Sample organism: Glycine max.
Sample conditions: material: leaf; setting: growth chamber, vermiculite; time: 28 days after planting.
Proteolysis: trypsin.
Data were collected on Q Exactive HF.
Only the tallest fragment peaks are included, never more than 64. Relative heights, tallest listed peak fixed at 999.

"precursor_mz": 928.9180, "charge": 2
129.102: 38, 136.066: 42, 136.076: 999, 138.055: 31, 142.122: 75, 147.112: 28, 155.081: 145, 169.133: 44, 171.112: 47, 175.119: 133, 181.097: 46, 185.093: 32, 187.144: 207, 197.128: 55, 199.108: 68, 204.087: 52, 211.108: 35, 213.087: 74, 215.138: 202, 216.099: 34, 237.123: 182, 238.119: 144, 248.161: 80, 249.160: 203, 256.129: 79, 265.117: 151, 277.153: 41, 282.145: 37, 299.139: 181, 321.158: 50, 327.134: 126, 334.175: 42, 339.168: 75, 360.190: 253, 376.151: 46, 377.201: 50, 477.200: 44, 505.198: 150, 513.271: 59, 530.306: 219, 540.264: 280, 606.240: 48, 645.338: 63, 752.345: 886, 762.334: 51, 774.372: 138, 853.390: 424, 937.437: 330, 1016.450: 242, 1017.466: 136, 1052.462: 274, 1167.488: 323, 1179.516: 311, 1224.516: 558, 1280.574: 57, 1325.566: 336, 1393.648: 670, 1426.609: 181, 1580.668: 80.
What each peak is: y1 at 175.119; y4 at 530.306; y5 at 645.338; y6 at 774.372; y7 at 937.437; y8 at 1052.462; y9 at 1167.488; y10 at 1224.516; y11 at 1325.566; y12 at 1426.609; y13 2+ at 762.334; y14 at 1580.668; b2 at 277.153; b3 at 334.175; y4-NH3 at 513.271; a2 at 249.160; GP internal at 155.081; PT-CO internal at 171.112; PT-H2O internal at 181.097; PT internal at 199.108; GPT-H2O internal at 238.119; GPT internal at 256.129; immonium Y at 136.076
Potential peptides:
  LYGPTTGDDYEDNQLR (near certain, 99%)
Mods: none; Precursor error: -0.5 ppm; Intensity explained: 46%; Backbone bonds with an ion: 12 of 15